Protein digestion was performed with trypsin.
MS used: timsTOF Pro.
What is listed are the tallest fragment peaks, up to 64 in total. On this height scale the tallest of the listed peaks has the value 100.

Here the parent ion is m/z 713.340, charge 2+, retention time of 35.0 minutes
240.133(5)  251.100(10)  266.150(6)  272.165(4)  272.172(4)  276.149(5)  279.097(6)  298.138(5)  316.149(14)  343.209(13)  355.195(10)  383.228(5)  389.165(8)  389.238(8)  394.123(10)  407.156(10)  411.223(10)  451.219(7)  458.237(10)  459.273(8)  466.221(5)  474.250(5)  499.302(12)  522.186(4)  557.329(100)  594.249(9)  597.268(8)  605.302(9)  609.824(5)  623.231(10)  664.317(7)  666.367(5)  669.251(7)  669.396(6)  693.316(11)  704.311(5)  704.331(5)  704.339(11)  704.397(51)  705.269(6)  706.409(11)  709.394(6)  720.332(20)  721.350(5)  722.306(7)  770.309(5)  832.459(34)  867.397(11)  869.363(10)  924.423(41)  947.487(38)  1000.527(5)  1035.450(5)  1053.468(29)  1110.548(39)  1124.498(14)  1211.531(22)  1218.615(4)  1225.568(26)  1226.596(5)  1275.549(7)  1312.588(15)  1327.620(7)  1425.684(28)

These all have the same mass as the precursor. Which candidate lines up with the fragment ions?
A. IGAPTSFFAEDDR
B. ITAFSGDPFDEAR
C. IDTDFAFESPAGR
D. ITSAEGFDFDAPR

Which one? D, ITSAEGFDFDAPR.

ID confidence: 99%
Marked peaks: 272.172 y2, 343.209 y3, 355.195 b4-H2O, 389.165 TSAE internal, 458.237 y4, 597.268 y11-H2O++, 605.302 y5, 704.331 prec-H2O++, 720.332 y6, 867.397 y7, 924.423 y8, 1035.450 y9-H2O, 1053.468 y9, 1124.498 y10, 1211.531 y11, 1312.588 y12
Likely also present: VTDYDQFPALEK [z=2] - 316.149 b3, 389.238 y3, 557.329 y5, 704.397 y6, 832.459 y7, 869.363 b7, 947.487 y8, 1110.548 y9, 1225.568 y10